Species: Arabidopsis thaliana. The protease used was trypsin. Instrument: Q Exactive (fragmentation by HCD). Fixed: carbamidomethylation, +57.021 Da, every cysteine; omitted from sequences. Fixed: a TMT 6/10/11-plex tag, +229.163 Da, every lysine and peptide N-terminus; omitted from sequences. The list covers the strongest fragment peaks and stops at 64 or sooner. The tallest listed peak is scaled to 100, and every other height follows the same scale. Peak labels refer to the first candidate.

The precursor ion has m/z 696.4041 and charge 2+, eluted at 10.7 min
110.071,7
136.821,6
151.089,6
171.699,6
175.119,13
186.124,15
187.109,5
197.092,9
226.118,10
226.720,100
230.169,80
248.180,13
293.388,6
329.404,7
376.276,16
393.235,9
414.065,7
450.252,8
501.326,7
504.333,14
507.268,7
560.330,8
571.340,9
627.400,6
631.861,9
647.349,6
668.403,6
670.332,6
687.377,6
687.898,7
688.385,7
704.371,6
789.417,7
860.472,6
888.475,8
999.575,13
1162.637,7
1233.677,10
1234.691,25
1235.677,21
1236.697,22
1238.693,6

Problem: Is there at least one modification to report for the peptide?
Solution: Nope.

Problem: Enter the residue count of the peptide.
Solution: 9 residues.

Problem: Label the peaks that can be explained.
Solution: [(376.28, "y1"), (504.33, "y2"), (999.58, "y8"), (393.24, "b1"), (450.25, "b2"), (507.27, "b3"), (789.42, "b6"), (888.48, "b7"), (860.47, "a7"), (687.90, "precursor-NH3++"), (230.17, "intact tag")]

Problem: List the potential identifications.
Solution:
1. YGGPQGVQK (almost certain, 99%)

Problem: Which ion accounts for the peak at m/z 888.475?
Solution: m/z 888.475 is due to b7, that is, the first 7 residues (YGGPQGV), charge 1+.

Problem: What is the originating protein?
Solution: Protein RTF1 homolog (VIP5, Q9C950), residues 594 to 602 (shared; other genes: 2).